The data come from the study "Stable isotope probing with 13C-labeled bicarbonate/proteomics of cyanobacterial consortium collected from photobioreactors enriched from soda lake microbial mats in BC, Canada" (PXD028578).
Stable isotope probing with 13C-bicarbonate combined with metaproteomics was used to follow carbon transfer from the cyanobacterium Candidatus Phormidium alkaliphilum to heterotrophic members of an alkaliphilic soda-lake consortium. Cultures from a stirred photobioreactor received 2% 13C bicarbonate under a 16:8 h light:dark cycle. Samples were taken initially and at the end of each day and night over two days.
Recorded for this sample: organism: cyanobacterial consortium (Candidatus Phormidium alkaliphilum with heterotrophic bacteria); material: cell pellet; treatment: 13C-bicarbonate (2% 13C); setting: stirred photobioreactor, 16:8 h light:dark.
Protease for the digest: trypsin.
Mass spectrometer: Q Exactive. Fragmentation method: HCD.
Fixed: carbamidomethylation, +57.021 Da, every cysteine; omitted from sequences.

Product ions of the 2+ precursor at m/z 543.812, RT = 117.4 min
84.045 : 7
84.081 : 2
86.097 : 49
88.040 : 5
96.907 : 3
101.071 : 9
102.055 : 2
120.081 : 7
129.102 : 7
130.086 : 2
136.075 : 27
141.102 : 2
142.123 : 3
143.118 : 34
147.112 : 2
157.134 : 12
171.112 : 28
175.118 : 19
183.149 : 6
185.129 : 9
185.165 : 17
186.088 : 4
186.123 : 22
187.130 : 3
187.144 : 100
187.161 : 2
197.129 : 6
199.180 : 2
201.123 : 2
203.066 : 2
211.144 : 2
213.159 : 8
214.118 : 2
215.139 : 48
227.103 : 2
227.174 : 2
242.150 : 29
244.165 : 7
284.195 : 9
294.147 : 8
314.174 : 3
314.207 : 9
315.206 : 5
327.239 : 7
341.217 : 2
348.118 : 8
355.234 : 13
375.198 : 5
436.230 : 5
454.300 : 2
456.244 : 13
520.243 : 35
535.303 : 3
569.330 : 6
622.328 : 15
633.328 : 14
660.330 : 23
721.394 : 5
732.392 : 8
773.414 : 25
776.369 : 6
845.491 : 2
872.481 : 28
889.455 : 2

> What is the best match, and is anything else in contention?
AVALVIPEM(ox)K
Confidence in the match: strong, 90%

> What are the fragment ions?
84.045 Imm-E-H2O | 84.081 Imm-K-NH3 | 86.097 Imm-L/I | 102.055 Imm-E | 129.102 y1-H2O | 130.086 y1-NH3 | 143.118 a2 | 147.112 y1 | 171.112 b2 | 242.150 b3 | 284.195 int VAL | 294.147 y2 | 327.239 a4 | 355.234 b4 | 454.300 b5 | 456.244 y4-CH4SO | 520.243 y4 | 535.303 parent-NH3++ | 569.330 y5-CH4SO | 633.328 y5 | 732.392 y6 | 845.491 y7

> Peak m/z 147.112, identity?
Ion y1 is the peak at m/z 147.112: the last residue (K), charge 1+.